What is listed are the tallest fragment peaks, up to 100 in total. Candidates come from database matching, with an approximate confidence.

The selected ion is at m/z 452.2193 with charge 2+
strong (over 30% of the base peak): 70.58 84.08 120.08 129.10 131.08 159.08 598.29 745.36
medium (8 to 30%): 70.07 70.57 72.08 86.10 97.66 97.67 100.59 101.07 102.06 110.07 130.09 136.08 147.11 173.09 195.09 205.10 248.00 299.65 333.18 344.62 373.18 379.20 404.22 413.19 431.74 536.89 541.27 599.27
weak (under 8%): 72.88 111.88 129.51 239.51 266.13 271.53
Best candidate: SAFGHAGQ[Deamidated]K
Certainty: very strong, 98%
Close rivals: n/a
PTMs: deamidation on Q8
Theoretical neutral mass: 902.4246 Da
Error: -0.6 ppm
Explained intensity: 66%
Measured neutral mass: 902.424 Da
Stretches of unproven order: S1-A2, G7-Q8
Fragment matches: {"immonium K-NH3": 84.08, "immonium H": 110.07, "immonium F": 120.08, "y1-H2O": 129.10, "y1-NH3": 130.09, "a2": 131.08, "y1": 147.11, "b2": 159.08, "int GH": 195.09, "int FG": 205.10, "int GHA": 266.13, "y6 2+": 299.65, "y3": 333.18, "y7 2+": 373.18, "y4": 404.22, "int AFGH": 413.19, "y5": 541.27, "y6": 598.29, "y7": 745.36}

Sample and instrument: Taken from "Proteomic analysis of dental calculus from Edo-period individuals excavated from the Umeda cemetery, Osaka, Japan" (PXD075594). The sample: organism: Homo sapiens; material: dental calculus (archaeological). Digest: trypsin. Spectra from Q Exactive Plus, fragmentation method HCD.